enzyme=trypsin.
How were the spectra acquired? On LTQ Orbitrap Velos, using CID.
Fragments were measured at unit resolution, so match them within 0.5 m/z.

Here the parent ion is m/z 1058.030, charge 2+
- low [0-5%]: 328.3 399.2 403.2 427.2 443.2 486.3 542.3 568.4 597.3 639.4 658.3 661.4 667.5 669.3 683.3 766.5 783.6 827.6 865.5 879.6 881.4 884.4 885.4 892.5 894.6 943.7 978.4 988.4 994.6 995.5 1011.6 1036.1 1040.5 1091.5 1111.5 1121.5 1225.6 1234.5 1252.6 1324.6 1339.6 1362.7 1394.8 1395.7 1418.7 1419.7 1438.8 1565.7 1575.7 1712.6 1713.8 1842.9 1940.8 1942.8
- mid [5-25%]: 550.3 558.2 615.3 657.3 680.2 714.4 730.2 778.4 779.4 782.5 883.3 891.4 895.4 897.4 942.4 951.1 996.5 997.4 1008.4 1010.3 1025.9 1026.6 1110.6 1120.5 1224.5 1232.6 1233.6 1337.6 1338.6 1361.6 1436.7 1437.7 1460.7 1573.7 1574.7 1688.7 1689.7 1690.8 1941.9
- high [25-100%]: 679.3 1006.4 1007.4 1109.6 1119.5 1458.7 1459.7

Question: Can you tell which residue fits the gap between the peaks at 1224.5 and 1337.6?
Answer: With a residue mass of 113.1, leucine or isoleucine (L/I) matches the gap of 113.1.

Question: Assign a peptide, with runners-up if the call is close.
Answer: {"VDLVDDPELIDLVEM[Oxidation]EVR": "almost certain"}

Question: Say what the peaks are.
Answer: 403.2 = y3, 550.3 = y4, 679.3 = y5, 778.4 = y6, 891.4 = y7, 1006.4 = y8, 1119.5 = y9, 1232.6 = y10, 1361.6 = y11, 1458.7 = y12, 730.2 = y12^2, 1573.7 = y13, 1688.7 = y14, 951.1 = y16^2, 328.3 = b3, 427.2 = b4, 542.3 = b5, 657.3 = b6, 883.3 = b8, 996.5 = b9, 1109.6 = b10, 1224.5 = b11, 1337.6 = b12, 1436.7 = b13, 1565.7 = b14, 1940.8 = b17, 988.4 = y8-18, 639.4 = b6-18, 865.5 = b8-18, 978.4 = b9-18, 1091.5 = b10-18, 1418.7 = b13-18, 399.2 = a4, 942.4 = y16-18^2 or y16-17^2, 658.3 = b6 M+1, 680.2 = y5 M+1, 779.4 = y6 M+1, 884.4 = b8 M+1, 892.5 = y7 M+1, 997.4 = b9 M+1, 1007.4 = y8 M+1, 1110.6 = b10 M+1, 1120.5 = y9 M+1, 1225.6 = b11 M+1, 1233.6 = y10 M+1, 1338.6 = b12 M+1, 1362.7 = y11 M+1, 1419.7 = b13-18 M+1, 1437.7 = b13 M+1, 1459.7 = y12 M+1, 1574.7 = y13 M+1, 1689.7 = y14 M+1, 1941.9 = b17 M+1

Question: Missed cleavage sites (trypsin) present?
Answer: There are none.

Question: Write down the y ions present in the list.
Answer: y3, y4, y5, y6, y7, y8, y9, y10, y11, y12, y13, y14 and y16.